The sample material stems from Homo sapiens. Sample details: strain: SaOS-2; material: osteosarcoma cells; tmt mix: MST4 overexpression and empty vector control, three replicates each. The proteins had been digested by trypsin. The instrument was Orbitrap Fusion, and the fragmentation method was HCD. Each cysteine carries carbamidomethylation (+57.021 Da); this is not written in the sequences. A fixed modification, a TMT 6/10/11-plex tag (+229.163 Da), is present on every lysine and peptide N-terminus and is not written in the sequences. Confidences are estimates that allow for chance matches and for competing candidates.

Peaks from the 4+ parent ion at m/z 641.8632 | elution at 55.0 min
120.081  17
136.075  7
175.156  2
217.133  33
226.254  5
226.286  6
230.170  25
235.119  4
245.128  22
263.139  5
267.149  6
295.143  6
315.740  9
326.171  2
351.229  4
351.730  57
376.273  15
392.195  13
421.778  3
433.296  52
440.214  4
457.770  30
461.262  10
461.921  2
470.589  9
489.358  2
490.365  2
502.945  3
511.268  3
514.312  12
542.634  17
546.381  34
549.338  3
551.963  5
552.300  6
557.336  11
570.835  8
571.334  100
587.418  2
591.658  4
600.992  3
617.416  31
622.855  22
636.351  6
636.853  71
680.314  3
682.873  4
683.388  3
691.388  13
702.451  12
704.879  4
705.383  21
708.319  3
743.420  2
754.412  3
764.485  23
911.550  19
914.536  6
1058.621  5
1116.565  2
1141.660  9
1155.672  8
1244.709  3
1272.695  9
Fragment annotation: 120.081 F immonium | 217.133 int. PF-CO | 230.170 whole tag | 235.119 int. HP | 245.128 int. PF | 267.149 int. FF-CO | 295.143 int. FF | 326.171 int. PDI | 351.730 b2²⁺ | 376.273 y1 | 392.195 int. PFF | 433.296 y2 | 440.214 int. PDIN | 457.770 b4²⁺ | 470.589 b8³⁺ | 502.945 b9³⁺ | 514.312 b5²⁺ | 546.381 y3 | 551.963 b10³⁺ | 552.300 b10³⁺ isotope | 571.334 b6²⁺ | 600.992 b11³⁺ | 617.416 y4 | 636.853 b7²⁺ | 702.451 b2 | 705.383 b8²⁺ | 764.485 y5 | 911.550 y6 | 914.536 b4 | 1058.621 y7 | 1141.660 b6 | 1155.672 y8 | 1244.709 a7 | 1272.695 b7
Suggested sequence: KDPDINMHPFFFALGK (prob. 99%)
Calculated monoisotopic mass: 2563.4230 Da
Cleavages seen: 13 of 15
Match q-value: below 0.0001
Source protein: Acyl-CoA (8-3)-desaturase (FADS1, O60427)
Organism: Homo sapiens
Observed mass: 2563.424 Da
Residues whose order the peaks leave open: K1-D2, P3-D4